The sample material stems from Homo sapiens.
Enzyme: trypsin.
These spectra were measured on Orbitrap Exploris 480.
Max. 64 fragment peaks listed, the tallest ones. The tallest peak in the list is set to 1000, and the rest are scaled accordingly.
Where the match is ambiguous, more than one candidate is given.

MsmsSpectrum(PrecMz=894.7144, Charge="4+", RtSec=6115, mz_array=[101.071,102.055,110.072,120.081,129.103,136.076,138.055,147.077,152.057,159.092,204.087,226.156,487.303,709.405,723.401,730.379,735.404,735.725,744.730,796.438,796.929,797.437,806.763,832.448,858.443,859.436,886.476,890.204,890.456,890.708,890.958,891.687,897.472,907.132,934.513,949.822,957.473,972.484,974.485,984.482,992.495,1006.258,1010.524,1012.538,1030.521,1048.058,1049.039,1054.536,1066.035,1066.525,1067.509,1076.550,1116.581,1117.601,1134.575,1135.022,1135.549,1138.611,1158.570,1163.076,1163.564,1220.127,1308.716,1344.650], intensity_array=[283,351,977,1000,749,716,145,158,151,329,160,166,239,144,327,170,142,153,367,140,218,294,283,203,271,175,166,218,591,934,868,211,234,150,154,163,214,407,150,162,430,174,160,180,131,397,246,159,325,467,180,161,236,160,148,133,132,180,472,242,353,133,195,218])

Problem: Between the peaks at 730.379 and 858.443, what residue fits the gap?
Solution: Between the peaks lies a gap of 128.064, matching glutamine (Q), for which the residue mass is 128.059.

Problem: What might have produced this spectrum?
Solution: (+42.01)-AGGAREVLTLQLGHFAGFVGAHWWNQQDAALGR, 99%

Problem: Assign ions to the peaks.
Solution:
m/z 487.303: y5
m/z 730.379: y7
m/z 858.443: y8
m/z 972.484: y9
m/z 1158.570: y10
m/z 1344.650: y11
m/z 992.495: y18(2+)
m/z 1066.035: y19(2+)
m/z 1163.076: y21(2+)
m/z 796.438: b8
m/z 897.472: b9
m/z 1138.611: b11
m/z 1308.716: b13
m/z 723.401: b14(2+)
m/z 796.929: b15(2+)
m/z 832.448: b16(2+)
m/z 1012.538: b20(2+)
m/z 1048.058: b21(2+)
m/z 1116.581: b22(2+)
m/z 744.730: b22(3+)
m/z 806.763: b23(3+)
m/z 1030.521: b28(3+)
m/z 1134.575: b32(3+)
m/z 890.204: p-H2O(4+)
m/z 890.456: p-NH3(4+)
m/z 101.071: Imm-Q
m/z 102.055: Imm-E
m/z 110.072: Imm-H
m/z 120.081: Imm-F
m/z 159.092: Imm-W
m/z 797.437: b15(2+) isotope
m/z 890.708: p-NH3(4+) isotope
m/z 890.958: p-NH3(4+) 2nd isotope

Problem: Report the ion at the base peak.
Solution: The peak at m/z 120.081 comes from Imm-F, that is, the immonium ion of phenylalanine.